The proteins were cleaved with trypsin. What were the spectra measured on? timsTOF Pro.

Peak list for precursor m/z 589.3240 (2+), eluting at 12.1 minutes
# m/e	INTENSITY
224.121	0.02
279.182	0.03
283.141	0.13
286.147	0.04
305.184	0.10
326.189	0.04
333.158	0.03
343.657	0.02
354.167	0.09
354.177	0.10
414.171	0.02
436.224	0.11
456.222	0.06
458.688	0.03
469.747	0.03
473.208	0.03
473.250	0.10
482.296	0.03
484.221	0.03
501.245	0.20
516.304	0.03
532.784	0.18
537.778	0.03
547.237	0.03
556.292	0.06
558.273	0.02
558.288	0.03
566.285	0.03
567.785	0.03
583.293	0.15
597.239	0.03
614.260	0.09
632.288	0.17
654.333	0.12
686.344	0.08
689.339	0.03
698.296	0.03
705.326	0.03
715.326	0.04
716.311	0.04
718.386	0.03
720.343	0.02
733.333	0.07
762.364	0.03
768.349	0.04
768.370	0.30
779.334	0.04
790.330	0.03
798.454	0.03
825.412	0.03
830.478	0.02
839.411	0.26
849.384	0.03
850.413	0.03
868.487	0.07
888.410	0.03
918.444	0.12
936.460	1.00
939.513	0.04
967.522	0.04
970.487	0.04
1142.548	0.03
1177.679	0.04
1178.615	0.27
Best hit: LKPANAFMTGK (very strong, 99%)
PTMs: none; Elemental formula: C53H88N14O14S; Theoretical neutral mass: 1176.6325 Da; Precursor mass error: +0.8 ppm; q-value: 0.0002
Interpreted peaks: 283.141 = int. PAN | 305.184 = y_3 | 333.158 = int. NAF | 354.177 = int. PANA | 436.224 = y_4 | 501.245 = int. PANAF | 532.784 = y_10^2 | 583.293 = y_5 | 632.288 = int. PANAFM | 654.333 = y_6 | 768.370 = y_7 | 839.411 = y_8 | 936.460 = y_9